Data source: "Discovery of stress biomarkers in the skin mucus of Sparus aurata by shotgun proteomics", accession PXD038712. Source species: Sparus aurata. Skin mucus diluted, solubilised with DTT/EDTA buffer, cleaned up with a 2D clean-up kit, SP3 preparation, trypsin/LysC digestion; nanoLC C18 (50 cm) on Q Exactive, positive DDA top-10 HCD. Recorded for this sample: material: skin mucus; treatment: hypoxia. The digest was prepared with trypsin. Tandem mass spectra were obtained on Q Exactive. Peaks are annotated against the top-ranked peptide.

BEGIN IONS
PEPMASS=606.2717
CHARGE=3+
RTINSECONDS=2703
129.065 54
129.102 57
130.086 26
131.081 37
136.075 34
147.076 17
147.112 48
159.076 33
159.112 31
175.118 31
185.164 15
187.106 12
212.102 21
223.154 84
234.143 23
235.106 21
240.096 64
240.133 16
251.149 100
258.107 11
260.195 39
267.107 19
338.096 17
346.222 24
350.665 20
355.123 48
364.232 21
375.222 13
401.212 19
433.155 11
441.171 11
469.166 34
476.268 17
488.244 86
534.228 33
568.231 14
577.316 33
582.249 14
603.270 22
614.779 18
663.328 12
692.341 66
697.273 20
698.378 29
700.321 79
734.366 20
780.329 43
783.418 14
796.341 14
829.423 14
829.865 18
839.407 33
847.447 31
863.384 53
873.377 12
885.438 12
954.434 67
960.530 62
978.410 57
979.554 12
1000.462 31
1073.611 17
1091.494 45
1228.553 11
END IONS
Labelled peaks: y1 175.12, y3 401.21, y4 488.24, y5 603.27, y6 700.32, y6(2+) 350.67, y7 863.38, y8 978.41, y9 1091.49, y10 1228.55, y10(2+) 614.78, y13(2+) 780.33, y14(2+) 829.87, y15(2+) 873.38, b2 159.08, b3-H2O 240.13, a2 131.08, internal SDEH 469.17, Y immonium 136.08
Shortlist:
1) ASVSDEHIDYPDSPER (prob. 0.99)
Theoretical neutral mass: 1815.7911 Da
Mass error: +1.2 ppm
Backbone bonds with an ion: 12 of 15
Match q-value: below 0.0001
Protein match: Tripartite motif containing 25 (trim25, A0A671TFY1)
Residues: 481-496
Organism: Sparus aurata
Residues the ladder does not order: S4-E6, P14-E15
Another precursor seems to contribute: HLILAAATGESK, charge 2, m/z 605.84; its peaks: y1 147.11, y2 234.14, b2 251.15, b3 364.23, y7 663.33, y8 734.37, y9 847.45, y10 960.53, y11 1073.61